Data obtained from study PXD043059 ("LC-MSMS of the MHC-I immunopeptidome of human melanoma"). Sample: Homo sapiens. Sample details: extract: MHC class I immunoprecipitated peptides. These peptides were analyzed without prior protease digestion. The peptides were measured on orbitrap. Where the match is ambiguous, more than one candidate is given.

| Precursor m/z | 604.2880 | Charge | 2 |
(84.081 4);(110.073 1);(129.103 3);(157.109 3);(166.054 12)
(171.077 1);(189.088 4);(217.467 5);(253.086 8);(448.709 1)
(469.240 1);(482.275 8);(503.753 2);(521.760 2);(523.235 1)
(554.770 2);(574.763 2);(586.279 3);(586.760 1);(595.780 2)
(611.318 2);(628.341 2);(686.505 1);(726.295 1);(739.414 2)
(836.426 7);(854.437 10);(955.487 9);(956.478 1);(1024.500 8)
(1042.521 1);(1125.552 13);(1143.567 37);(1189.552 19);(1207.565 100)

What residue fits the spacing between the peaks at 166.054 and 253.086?
Here the gap is 87.032, a match for serine (S) with its residue mass of 87.032.

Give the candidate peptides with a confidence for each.
RPLDEKDTSM(+15.99)
Confidence in the match: 0.99

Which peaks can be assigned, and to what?
y1 +M(+15.99) 166.054
y2 +S 253.086
y6 726.295
b4 482.275
b5 +E 611.318
b6 +K 739.414
b7 +D 854.437
b8 +T 955.487
b9 +S 1042.521
b9++ 521.760
y2-CH4SO 189.088
b7-H2O 836.426
b8-H2O++ 469.240
b9-H2O 1024.500
precursor-NH3++ 595.780
precursor 1207.565
imm(K-NH3) 84.081